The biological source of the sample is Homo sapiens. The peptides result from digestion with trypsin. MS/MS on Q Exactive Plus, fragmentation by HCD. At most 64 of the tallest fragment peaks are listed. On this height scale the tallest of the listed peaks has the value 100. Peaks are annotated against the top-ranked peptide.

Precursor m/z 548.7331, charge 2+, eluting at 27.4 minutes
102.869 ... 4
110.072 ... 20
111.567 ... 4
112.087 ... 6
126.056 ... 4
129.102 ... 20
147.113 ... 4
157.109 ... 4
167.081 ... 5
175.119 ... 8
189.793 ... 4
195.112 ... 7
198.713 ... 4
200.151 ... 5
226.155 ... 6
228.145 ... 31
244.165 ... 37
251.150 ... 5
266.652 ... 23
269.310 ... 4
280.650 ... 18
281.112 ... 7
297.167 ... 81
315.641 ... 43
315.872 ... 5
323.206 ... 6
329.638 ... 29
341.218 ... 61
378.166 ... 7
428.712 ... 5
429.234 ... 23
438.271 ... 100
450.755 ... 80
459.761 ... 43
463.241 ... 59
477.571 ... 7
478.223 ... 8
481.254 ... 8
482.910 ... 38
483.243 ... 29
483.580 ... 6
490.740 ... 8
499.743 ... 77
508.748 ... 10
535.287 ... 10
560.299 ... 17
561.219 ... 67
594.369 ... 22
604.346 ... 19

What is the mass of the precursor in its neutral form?
1095.452 Da = 2 × (m/z − 1.00728).

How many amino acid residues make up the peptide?
Number of residues: 9.

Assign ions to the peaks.
147.11 y1 +K, 244.17 y2 +P, 341.22 y3 +P, 438.27 y4 +P, 228.15 b2 +RA, 129.10 y1-H2O, 226.16 y2-H2O, 323.21 y3-H2O, 604.35 y6-H3PO4, 297.17 b3-H3PO4, 561.22 b5-H3PO4, 281.11 b5-H3PO4^2, 329.64 b6-H3PO4^2, 378.17 b7-H3PO4^2, 200.15 a2, 499.74 precursor-H3PO4^2, 195.11 internal PP, 112.09 imm(R-NH3)

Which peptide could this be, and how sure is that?
* RAS[Phospho]PS[Phospho]PPPK | 0.99

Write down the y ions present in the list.
y1, y2, y3 and y4.